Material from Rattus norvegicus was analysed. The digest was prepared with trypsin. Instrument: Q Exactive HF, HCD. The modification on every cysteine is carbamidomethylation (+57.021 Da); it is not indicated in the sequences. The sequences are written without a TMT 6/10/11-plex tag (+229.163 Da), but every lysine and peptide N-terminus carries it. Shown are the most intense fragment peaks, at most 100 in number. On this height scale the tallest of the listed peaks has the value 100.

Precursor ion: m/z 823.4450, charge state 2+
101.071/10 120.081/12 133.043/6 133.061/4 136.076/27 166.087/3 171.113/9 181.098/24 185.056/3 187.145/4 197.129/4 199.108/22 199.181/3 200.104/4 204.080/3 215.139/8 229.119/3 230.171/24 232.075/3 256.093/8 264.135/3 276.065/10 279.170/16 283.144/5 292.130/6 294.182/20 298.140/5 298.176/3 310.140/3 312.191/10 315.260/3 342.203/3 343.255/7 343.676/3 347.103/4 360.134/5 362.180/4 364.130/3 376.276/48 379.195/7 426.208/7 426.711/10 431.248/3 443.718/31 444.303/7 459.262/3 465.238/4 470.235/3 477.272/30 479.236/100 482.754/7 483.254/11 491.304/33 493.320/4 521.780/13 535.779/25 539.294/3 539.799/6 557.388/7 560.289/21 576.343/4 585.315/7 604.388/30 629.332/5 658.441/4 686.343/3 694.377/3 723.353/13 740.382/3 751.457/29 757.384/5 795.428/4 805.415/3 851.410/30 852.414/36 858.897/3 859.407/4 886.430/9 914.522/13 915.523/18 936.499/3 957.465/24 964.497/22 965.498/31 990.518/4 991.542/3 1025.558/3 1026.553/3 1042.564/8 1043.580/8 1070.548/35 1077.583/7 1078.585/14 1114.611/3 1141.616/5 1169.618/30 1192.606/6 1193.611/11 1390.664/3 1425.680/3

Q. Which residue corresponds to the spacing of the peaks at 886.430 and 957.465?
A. The residue matching the gap of 71.035 is alanine (A), residue mass 71.037.

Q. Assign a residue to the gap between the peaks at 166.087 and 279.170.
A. The gap equals 113.083 and corresponds to leucine or isoleucine (L/I), which has a residue mass of 113.084.

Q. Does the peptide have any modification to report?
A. No, nothing to report.

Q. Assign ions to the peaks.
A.
166.087 y1 +F
279.170 y2 +L
477.272 y4 +PT
576.343 y5 +V
629.332 b3 +FDH
686.343 b4 +G
757.384 b5 +A
886.430 b6 +E
443.718 b6 2+
957.465 b7 +A
479.236 b7 2+
1070.548 b8 +I
535.779 b8 2+
1169.618 b9 +V
585.315 b9 2+
459.262 y4-H2O
470.235 b7-H2O 2+
1141.616 a9
294.182 internal PTL-H2O
298.176 internal VPT
312.191 internal PTL
120.081 Imm-F
230.171 whole tag

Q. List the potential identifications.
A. FDHGAEAIVPTLF
How sure: 99%
Also possible: none

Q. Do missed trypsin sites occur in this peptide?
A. No, none.